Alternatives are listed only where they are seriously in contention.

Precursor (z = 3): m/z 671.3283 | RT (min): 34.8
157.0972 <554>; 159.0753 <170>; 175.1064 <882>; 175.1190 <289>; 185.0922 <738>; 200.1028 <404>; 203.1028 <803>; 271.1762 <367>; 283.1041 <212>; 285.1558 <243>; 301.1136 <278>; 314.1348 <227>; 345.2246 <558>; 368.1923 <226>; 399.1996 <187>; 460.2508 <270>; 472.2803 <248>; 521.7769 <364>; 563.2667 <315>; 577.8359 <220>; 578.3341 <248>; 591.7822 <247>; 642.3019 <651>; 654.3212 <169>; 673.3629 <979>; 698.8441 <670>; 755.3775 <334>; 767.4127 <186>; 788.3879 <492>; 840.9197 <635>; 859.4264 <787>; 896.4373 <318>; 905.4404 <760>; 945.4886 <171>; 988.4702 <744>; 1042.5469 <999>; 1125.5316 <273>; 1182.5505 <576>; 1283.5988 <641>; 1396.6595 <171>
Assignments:
673.3629  y7
175.1064  a2
203.1028  b2
859.4264  y9
905.4404  y18++
988.4702  y10
185.0922  b2-H2O
698.8441  y14++
642.3019  y13++
1283.5988  y13
840.9197  y17++
1182.5505  y12
345.2246  y3
157.0972  internal-GV
788.3879  y8
896.4373  y18-H2O++
563.2667  y11++
175.1190  y1
301.1136  internal-EGN
1125.5316  y11
460.2508  y4
591.7822  y12++
285.1558  internal-GNL
314.1348  b3-H2O
283.1041  internal-EGN-H2O
159.0753  internal-TG
Assignment: TTEGNLLTGHEADGGVDVAR [0.99]
Mods: none; Formula: C82H134N26O33; Calculated mass: 2010.9607 Da; Precursor error: +1.2 ppm; Intensity explained: 76%; Backbone bonds with an ion: 13 of 19; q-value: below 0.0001; Protein's organism: Frankia alni; Precursor neutral mass: 2010.963 Da

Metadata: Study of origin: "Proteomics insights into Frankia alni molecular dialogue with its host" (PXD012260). The material is from Frankia alni ACN14a. The protease used was trypsin. The instrument was Q Exactive.